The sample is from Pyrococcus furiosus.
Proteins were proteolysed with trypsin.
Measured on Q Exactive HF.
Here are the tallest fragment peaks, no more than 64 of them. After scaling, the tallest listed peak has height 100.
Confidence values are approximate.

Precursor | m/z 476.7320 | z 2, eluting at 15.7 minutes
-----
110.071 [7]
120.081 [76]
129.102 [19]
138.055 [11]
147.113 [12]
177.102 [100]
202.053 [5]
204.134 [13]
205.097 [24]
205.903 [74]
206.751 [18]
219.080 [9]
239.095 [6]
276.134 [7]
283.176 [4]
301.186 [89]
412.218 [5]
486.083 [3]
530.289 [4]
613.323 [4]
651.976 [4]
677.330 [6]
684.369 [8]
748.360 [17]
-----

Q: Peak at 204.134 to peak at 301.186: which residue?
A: That is a gap of 97.052, so it matches proline (P) (residue mass 97.053).

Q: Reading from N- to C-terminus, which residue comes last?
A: Lysine (K).

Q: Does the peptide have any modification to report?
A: Yes. Reportable: oxidation on M4.

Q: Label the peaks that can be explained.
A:
* 147.11 = y1 +K
* 204.13 = y2 +G
* 301.19 = y3 +P
* 530.29 = y5 +TQ
* 677.33 = y6 +M[+15.9949]
* 748.36 = y7 +A
* 205.10 = b2 +GF
* 276.13 = b3 +A
* 129.10 = y1-H2O
* 283.18 = y3-H2O
* 412.22 = y4-NH3
* 684.37 = y7-CH4SO
* 177.10 = a2
* 219.08 = internal-AM[+15.9949]
* 120.08 = Imm-F

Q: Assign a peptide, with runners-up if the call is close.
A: GFAM[+15.9949]TQPGK
Assignment confidence: secure, 99%

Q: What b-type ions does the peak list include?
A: b2 and b3.

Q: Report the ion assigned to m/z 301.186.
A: The ion observed at m/z 301.186 is y3. It represents the last 3 residues (PGK), charge 1+.